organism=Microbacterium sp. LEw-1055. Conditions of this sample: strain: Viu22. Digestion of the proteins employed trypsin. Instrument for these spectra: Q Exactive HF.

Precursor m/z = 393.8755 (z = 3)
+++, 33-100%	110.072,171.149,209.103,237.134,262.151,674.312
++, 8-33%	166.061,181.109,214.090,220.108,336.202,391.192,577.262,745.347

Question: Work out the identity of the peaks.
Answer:
262.15: y2 +SR
391.19: y3 +E
577.26: y5 +AD
674.31: y6 +P
745.35: y7 +A
171.15: a2
181.11: internal HA-CO
209.10: internal HA
237.13: internal VH
336.20: internal VVH
110.07: immonium H

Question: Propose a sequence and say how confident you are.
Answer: VVVHAPADESR (99%)

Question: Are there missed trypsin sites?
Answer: The peptide contains none.

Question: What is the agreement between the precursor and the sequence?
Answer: Computed m/z 393.8754, giving +0.2 ppm error.

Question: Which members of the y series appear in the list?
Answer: y2, y3, y5, y6 and y7.

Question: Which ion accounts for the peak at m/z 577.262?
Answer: The ion observed at m/z 577.262 is y5. It represents the last 5 residues (ADESR), charge 1+.